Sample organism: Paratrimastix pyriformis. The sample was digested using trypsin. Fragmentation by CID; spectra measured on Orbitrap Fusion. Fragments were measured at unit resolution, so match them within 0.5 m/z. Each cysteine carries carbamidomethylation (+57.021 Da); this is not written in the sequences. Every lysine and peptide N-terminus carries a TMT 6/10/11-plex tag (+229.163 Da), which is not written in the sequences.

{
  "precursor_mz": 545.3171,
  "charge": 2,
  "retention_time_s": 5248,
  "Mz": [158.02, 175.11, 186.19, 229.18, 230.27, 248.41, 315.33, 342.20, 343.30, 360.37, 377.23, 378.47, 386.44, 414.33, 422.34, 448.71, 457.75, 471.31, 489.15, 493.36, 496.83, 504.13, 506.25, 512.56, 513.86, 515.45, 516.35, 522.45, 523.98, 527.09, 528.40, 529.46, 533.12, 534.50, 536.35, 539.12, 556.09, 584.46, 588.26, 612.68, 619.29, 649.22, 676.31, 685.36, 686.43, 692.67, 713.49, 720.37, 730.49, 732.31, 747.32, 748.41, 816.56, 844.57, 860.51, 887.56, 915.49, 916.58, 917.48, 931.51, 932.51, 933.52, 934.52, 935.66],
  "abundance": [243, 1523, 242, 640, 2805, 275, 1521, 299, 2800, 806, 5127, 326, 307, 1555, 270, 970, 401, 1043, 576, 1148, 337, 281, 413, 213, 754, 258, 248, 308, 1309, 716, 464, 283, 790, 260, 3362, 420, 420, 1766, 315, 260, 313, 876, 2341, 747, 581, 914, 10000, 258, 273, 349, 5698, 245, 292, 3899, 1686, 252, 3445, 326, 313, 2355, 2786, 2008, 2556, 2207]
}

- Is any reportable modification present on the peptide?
  Negative.

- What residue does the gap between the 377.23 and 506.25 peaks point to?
  Between the peaks lies a gap of 129.02, matching glutamate (E), for which the residue mass is 129.04.

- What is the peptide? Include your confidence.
  1. LAGLEMAR [high, 99%]

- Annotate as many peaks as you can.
  y1 = 175.11 | y3 = 377.23 | y4 = 506.25 | y5 = 619.29 | y6 = 676.31 | y7 = 747.32 | b1 = 343.30 | b2 = 414.33 | b3 = 471.31 | b4 = 584.46 | b5 = 713.49 | b6 = 844.57 | b7 = 915.49 | y2-NH3 = 229.18 | y4-NH3 = 489.15 | y7-NH3 = 730.49 | a1 = 315.33 | a2 = 386.44 | a6 = 816.56 | a7 = 887.56 | p-H2O++ = 536.35 | y7 isotope = 748.41 | b7 isotope = 916.58

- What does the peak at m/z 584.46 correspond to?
  m/z 584.46 is labelled b4, which refers to the first 4 residues (LAGL), charge 1+.

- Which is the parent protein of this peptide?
  non-specific serine/threonine protein kinase (PAPYR_9450, A0ABQ8U8A2), residues 811 to 818.